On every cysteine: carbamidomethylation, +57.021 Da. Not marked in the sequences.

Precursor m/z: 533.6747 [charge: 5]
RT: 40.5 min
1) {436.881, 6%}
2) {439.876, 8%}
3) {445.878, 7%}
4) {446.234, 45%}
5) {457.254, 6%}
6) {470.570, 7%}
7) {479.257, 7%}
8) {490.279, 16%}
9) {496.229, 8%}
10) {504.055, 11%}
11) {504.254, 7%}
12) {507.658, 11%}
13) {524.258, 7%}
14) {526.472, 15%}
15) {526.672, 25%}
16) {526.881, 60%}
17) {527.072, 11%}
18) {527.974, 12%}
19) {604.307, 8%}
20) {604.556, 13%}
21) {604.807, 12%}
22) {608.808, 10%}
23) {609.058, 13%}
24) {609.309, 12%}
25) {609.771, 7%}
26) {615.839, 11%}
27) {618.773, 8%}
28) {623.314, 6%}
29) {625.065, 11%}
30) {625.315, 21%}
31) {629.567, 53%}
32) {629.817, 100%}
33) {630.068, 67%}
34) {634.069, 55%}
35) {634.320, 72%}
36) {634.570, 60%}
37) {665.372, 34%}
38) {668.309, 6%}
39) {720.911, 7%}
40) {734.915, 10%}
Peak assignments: 615.839 y11++, 665.372 y12++, 496.229 b9++, 618.773 b12++, 668.309 b13++, 445.878 b13+++, 609.771 b12-H2O++
Putative peptide: RMSGGDHLHSGTVVGKLEGEREVTL (60%); other (40%)

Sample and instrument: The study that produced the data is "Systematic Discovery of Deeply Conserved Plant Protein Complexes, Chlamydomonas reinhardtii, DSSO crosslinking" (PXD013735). The sample analysed here came from Chlamydomonas reinhardtii. Sample conditions: run type: fraction series; strain: UTEX 90; material: whole-cell native extract; treatment: DSSO crosslinking (0.5 mM, 1 hour); extract: size exclusion chromatography fraction of native extract; fraction: SEC fraction 15. The sample was digested using chymotrypsin. For these measurements the instrument was Orbitrap Fusion Lumos and fragmentation was done by CID.